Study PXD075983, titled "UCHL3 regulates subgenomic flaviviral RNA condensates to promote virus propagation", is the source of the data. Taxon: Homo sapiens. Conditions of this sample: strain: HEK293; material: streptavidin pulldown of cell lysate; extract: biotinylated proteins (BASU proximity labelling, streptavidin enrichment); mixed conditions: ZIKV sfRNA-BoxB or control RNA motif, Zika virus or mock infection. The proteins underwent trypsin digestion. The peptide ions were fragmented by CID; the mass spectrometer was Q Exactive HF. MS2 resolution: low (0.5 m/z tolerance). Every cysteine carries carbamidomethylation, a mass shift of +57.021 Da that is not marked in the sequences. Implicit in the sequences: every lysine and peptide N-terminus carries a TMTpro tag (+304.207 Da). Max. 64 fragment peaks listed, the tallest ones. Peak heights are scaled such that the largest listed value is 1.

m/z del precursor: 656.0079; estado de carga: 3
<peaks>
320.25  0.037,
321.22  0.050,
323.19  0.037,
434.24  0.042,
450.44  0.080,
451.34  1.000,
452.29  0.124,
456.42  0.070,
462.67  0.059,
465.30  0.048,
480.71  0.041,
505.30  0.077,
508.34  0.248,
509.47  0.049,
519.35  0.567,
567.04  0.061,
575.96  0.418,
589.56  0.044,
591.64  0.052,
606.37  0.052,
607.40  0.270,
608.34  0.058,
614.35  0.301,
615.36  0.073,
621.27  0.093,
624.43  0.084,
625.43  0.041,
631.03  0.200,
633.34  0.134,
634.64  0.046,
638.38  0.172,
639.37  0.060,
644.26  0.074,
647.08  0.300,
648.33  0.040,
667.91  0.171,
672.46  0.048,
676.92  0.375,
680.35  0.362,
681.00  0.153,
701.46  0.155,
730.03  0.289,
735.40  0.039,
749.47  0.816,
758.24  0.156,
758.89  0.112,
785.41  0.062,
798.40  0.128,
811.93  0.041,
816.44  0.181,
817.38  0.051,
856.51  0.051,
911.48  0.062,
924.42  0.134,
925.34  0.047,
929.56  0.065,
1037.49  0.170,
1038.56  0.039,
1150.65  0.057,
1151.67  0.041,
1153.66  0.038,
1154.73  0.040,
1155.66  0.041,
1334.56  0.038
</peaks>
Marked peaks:
451.34: y1
749.47: b10-H2O²⁺
519.35: b6²⁺
575.96: b7²⁺
676.92: b9²⁺
614.35: y2
816.44: y4
667.91: b9-H2O²⁺
1037.49: b6
701.46: y3
633.34: b8²⁺
924.42: b5
798.40: y4-H2O
452.29: y1 isotope
624.43: b8-H2O²⁺
615.36: y2 isotope
929.56: y5
911.48: y5-H2O
462.67: b5²⁺
1150.65: b7
817.38: y4 isotope
465.30: y5²⁺
925.34: b5 isotope
434.24: b1
1151.67: b7 isotope
1038.56: b6 isotope
1153.66: y7-NH3
Top candidate: ESCDQILDSYK
Confidence in the match: secure
Theoretical neutral mass: 1965.0010 Da | Explained intensity: 59% | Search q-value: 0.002 | Protein match: Shugoshin 2 (SGO2, Q562F6) | Species: Homo sapiens | Stretches of unproven order: S2-Q5